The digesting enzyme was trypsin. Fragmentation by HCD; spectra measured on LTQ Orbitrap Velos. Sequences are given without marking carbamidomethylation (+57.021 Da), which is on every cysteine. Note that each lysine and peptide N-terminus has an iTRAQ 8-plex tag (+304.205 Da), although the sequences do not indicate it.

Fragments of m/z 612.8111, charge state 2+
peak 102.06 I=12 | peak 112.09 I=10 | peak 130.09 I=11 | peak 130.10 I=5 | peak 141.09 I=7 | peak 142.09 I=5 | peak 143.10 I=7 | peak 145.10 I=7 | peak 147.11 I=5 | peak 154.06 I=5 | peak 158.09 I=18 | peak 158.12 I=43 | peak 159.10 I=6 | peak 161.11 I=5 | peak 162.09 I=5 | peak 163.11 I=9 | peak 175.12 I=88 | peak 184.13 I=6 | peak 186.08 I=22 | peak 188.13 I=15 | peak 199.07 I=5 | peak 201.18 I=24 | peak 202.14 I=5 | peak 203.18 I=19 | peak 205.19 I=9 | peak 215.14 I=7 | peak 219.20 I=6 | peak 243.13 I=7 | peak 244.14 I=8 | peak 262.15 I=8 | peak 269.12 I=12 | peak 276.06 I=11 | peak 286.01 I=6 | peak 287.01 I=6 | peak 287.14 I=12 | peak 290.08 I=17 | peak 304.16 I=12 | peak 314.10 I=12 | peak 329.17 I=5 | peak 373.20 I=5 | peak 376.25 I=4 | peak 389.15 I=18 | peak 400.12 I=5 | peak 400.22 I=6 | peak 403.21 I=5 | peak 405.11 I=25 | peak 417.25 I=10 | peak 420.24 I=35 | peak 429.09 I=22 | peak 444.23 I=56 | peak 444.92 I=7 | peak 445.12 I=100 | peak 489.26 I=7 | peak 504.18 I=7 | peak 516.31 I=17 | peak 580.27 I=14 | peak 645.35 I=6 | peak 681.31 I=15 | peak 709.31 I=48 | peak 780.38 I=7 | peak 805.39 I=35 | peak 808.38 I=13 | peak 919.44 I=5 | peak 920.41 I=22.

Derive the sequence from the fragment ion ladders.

A precursor at m/z 612.8111 with charge 2+ means a neutral mass of 1223.608 Da.

From a start of water plus a proton (19.018), the y ions read from the C-terminal end:
y1 175.12: +156.10 = R
y2 304.16: +129.04 = E
y3 417.25: +113.09 = L/I
y4 516.31: +99.06 = V
y5 645.35: +129.04 = E
y6 805.39: +160.04 = C(+57.02)
Beyond the last y ion, up to the whole peptide (MH+): 419.22 = D with the terminal +304.21

b ladder as read from the N-terminus, with a proton (1.007) as the base:
b1 420.24: +419.23 = D with the terminal +304.21
b2 580.27: +160.03 = C(+57.02)
b3 709.31: +129.04 = E
b4 808.38: +99.07 = V
Whole peptide (MH+, less water) minus the last b ion: 398.22 = a gap, left open

The peptide matched here is DCEVIER; its mass is calculated as 1223.612 Da. The ladders do not distinguish L from I.

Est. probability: 99%
Ions assigned:
ion	m/z
y1 +R	175.12
y2 +E	304.16
y3 +I	417.25
y4 +V	516.31
y5 +E	645.35
y6 +C	805.39
b1 +D	420.24
b2 +C	580.27
b3 +E	709.31
b4 +V	808.38
y1-NH3	158.09
y2-NH3	287.14
y3-NH3	400.22
a3	681.31
a4	780.38
internal-CEV	389.15
imm(E)	102.06
imm(R-NH3)	112.09